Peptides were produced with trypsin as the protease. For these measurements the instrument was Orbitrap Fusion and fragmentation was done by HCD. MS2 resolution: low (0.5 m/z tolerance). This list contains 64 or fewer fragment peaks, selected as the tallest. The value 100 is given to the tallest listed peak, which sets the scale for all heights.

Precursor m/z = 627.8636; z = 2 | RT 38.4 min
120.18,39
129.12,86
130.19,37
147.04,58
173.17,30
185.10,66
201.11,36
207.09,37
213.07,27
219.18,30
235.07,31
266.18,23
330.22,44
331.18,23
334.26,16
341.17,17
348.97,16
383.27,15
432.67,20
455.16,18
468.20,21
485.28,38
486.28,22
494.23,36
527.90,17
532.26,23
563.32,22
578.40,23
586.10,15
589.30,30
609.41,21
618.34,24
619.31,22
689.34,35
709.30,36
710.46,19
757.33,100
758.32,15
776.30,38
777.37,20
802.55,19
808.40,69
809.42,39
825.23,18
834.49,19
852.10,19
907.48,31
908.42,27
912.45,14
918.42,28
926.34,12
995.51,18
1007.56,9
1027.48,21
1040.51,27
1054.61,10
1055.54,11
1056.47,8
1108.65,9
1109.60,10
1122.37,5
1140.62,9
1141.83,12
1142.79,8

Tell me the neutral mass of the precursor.
1253.713 Da, obtained as 2 × (m/z − 1.00728).

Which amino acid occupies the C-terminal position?
Lysine, K.

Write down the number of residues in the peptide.
A total of 11 residues.

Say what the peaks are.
{"129.12": "y1-H2O+", "808.40": "y7+", "147.04": "y1+", "120.18": "Imm-F", "809.42": "y7+ M+1", "709.30": "y6+", "201.11": "b2+", "494.23": "y4+", "907.48": "y8+", "173.17": "a2+", "710.46": "y6+ M+1", "995.51": "b9+", "527.90": "y9++", "1054.61": "y9+", "1108.65": "b10+"}

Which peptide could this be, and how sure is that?
1. LSFVVTNPHIK, almost certain

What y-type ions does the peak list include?
y1, y4, y6, y7, y8 and y9.